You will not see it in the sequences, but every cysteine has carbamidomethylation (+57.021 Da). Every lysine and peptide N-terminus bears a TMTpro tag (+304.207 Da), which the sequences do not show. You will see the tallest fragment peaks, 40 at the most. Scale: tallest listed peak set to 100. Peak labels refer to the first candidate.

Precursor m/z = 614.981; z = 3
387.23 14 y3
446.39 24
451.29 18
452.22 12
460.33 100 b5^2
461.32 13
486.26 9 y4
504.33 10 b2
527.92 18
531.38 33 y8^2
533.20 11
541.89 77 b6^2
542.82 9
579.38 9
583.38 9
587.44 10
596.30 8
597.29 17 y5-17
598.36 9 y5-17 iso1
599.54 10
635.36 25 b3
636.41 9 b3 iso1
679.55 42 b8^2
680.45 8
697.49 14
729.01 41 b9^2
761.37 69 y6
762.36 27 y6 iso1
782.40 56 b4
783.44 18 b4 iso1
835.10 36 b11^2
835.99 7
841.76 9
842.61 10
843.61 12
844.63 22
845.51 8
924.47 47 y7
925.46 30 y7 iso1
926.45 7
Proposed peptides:
#1 QAMFHYFQVPDR, probability 99%
Calculated mass: 1841.9208 Da
Explained intensity: 73%
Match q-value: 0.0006
From protein: N-acetyl-D-glucosamine kinase (NAGK, Q9UJ70)
Residues the ladder does not order: Q1-A2, F7-Q8, P10-D11

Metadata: Species of origin: Homo sapiens. The study tested whether extending the post-mortem interval from 12 to 18 hours changes transcript and protein abundance in human donor retinas. Paired eyes from 7 donors were used: the right eye retina was preserved at 12 hours and the left eye at 18 hours. Proteins were measured by TMTpro 16-plex quantitative proteomics, with all samples in one multiplex split into high-pH fractions. Conditions of this sample: material: retina (macular punch inferior to fovea); mixed in multiplex: post-mortem interval 12 h and 18 h, 7 donors; fraction: high pH fraction 32% acetonitrile. The enzyme used for digestion was trypsin. Spectra from Orbitrap Eclipse, fragmentation method CID. Fragment m/z values are accurate only to about 0.5.